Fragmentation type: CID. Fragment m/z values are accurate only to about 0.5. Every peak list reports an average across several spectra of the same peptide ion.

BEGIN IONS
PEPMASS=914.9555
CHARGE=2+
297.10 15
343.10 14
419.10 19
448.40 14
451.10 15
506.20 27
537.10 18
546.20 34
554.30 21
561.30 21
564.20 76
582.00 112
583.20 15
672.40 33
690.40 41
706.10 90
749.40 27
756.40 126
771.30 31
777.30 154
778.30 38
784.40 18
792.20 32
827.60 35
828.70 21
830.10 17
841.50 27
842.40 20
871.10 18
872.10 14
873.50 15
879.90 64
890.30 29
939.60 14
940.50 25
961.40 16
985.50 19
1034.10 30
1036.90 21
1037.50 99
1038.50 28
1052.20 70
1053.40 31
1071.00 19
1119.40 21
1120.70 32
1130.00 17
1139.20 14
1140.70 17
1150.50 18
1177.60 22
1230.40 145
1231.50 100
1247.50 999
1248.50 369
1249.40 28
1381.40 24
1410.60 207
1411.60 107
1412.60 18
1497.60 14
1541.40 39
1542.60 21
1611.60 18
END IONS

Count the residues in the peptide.
Residues: 16.

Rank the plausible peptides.
SSLMYPIFISEIDDAK 0.99

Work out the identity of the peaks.
y5 (561.30), y6 +E (690.40), y7 +S (777.30), y8 +I (890.30), y9 +F (1037.50), y11 +PI (1247.50), y12 +Y (1410.60), y12^2 (706.10), y13^2 +M (771.30), b5 (582.00), b7 +PI (792.20), b12 (1381.40), b14 +DD (1611.60), y11-NH3 (1230.40), b5-H2O (564.20), a5 (554.30), y7 M+1 (778.30), y9 M+1 (1038.50), y11-NH3 M+1 (1231.50), y11 M+1 (1248.50), y12 M+1 (1411.60)

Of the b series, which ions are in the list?
b5, b7, b12 and b14.

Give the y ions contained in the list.
y5, y6, y7, y8, y9, y11, y12 and y13.